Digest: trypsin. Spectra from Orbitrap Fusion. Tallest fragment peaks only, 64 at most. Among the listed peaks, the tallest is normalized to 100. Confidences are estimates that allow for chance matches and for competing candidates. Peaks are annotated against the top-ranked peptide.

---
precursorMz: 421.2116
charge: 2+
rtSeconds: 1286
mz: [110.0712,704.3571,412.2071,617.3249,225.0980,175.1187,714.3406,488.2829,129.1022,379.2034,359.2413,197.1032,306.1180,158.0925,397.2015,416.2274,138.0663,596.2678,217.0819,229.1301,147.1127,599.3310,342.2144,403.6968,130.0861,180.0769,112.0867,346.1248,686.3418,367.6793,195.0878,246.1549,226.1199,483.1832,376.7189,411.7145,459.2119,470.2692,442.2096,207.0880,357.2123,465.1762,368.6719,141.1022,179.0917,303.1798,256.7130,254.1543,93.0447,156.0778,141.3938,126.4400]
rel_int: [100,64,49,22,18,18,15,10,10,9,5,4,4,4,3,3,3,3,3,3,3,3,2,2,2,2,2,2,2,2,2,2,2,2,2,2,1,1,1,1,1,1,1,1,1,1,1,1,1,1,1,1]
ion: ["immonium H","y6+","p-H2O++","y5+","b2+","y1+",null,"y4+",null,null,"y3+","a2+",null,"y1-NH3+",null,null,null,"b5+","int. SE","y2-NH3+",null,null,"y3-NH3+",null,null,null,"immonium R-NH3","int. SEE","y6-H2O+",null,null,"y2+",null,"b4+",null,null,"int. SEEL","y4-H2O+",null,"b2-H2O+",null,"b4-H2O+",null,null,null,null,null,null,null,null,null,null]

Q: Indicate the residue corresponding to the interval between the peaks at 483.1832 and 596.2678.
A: With a residue mass of 113.0841, leucine or isoleucine (L/I) matches the gap of 113.0846.

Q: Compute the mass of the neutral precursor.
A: 840.409 Da, the result of (m/z minus 1.00728) times 2.

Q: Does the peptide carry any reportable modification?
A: No, nothing to report.

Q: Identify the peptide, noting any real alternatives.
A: HSEELAR
Chance of being right: 99%

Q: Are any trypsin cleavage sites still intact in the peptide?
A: None present.